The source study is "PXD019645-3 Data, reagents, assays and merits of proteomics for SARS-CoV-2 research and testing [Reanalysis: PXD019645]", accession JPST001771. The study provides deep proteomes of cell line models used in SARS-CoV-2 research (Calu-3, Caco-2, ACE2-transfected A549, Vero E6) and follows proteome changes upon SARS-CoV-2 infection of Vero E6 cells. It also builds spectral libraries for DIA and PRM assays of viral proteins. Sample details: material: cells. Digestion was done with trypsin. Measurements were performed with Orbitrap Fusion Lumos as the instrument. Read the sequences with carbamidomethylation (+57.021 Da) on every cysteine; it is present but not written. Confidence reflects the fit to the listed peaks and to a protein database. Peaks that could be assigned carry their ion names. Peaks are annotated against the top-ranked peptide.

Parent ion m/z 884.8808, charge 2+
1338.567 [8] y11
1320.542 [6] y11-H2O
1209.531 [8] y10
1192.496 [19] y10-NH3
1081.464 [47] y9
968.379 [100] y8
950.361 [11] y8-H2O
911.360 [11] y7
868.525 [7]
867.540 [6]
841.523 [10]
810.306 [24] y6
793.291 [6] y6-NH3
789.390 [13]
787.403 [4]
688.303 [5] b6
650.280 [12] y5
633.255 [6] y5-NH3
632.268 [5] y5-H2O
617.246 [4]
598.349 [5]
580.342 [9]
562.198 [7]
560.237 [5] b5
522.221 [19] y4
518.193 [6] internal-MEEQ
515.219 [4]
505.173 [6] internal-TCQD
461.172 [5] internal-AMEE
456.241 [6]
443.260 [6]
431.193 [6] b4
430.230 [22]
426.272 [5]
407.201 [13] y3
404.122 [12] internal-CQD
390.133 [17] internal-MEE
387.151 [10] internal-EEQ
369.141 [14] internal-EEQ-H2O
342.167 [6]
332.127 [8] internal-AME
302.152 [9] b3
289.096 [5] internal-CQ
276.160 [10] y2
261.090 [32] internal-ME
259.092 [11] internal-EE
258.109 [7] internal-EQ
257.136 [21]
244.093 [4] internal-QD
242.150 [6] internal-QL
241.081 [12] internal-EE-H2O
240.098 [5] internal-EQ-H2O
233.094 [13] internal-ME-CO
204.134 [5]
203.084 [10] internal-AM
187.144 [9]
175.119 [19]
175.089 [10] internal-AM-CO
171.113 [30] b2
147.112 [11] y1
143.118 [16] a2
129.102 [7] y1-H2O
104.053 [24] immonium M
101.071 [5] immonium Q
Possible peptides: {"VAMEEQLGTCQDMEK": "99%"}
Modified residues: only the fixed ones
Precursor mass error: -0.4 ppm
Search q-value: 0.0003
Residues whose order the peaks leave open: V1-A2